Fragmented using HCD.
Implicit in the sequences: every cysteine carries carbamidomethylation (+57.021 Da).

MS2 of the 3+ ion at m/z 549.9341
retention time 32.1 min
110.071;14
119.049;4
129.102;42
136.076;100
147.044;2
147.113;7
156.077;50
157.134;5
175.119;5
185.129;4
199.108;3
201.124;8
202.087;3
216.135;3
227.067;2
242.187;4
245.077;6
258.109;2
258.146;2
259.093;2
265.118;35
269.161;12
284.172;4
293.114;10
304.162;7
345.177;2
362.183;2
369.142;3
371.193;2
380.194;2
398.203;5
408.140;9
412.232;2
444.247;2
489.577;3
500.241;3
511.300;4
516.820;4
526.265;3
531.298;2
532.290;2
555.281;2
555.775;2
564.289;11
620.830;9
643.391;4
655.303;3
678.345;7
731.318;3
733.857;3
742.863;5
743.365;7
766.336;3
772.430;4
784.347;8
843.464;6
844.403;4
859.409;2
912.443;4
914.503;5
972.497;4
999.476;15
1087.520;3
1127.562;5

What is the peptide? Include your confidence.
YEDIKSKEEQELH (confident)

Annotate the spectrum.
- y1, 156.077
- y2, 269.161
- y3, 398.203
- y4, 526.265
- y5, 655.303
- y6, 784.347
- y7, 912.443
- y8, 999.476
- y8(2+), 500.241
- y9, 1127.562
- y9(2+), 564.289
- y10(2+), 620.830
- y11(2+), 678.345
- y12(2+), 742.863
- b2, 293.114
- b3, 408.140
- y3-18, 380.194
- y6-18, 766.336
- y9-18(2+), 555.281
- y9-17(2+), 555.775
- y12-18(2+), 733.857
- a2, 265.118
- internal KS, 216.135
- internal ED-18, 227.067
- internal IK, 242.187
- internal ED, 245.077
- internal EQ, 258.109
- internal KE, 258.146
- internal EE, 259.093
- internal SKE, 345.177
- internal QEL, 371.193
- internal DIKS, 444.247
- imm H, 110.071
- imm Y, 136.076
- y12(2+) M+1, 743.365

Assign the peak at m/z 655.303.
Assignment for m/z 655.303: y5, i.e. the last 5 residues (EQELH), charge 1+.

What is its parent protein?
Neuronal membrane glycoprotein M6-a (GPM6A, P51674), residues 251 to 263.

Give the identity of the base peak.
The peak at m/z 136.076 comes from imm Y, that is, the immonium ion of tyrosine.